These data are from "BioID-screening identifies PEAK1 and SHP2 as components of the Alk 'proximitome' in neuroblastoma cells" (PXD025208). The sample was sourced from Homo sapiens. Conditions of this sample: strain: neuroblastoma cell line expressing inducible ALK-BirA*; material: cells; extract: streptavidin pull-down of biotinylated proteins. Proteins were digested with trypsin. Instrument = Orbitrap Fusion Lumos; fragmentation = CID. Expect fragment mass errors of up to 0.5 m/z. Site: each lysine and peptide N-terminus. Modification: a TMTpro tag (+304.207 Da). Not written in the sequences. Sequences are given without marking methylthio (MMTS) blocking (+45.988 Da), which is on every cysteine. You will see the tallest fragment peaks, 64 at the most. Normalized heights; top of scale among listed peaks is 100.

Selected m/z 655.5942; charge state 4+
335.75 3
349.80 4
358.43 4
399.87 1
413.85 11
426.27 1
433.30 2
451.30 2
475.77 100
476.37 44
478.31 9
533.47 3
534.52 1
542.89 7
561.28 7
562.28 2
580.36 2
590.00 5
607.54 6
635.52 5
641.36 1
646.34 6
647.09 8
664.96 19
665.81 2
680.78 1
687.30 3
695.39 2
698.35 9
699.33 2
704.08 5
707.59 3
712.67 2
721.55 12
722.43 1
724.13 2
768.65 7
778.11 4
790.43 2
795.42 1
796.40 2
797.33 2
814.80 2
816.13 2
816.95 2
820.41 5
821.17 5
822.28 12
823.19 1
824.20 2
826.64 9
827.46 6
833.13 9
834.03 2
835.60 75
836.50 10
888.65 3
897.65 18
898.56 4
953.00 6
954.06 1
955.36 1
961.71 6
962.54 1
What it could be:
#1 QQHQEEEDILDVRDEK (confidence 0.99)
Modifications: only the fixed ones | Monoisotopic mass: 2618.3433 Da | Precursor mass error: +1.7 ppm | Cleavages seen: 9 of 15 | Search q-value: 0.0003 | Organism: Homo sapiens | Observed mass: 2618.348 Da | Stretches of unproven order: Q1-Q2, V12-K16
Ions assigned:
413.85: b4^2
475.77: y5^2
478.31: b5^2
561.28: b2
562.28: b2+i
646.34: y8^2
664.96: b8^2
698.35: b3
699.33: b3+i
704.08: y9^2
721.55: b9^2
778.11: b10^2
826.64: b11-H2O^2 or b4
833.13: y11^2
835.60: b11^2
897.65: y12^2
961.71: y13^2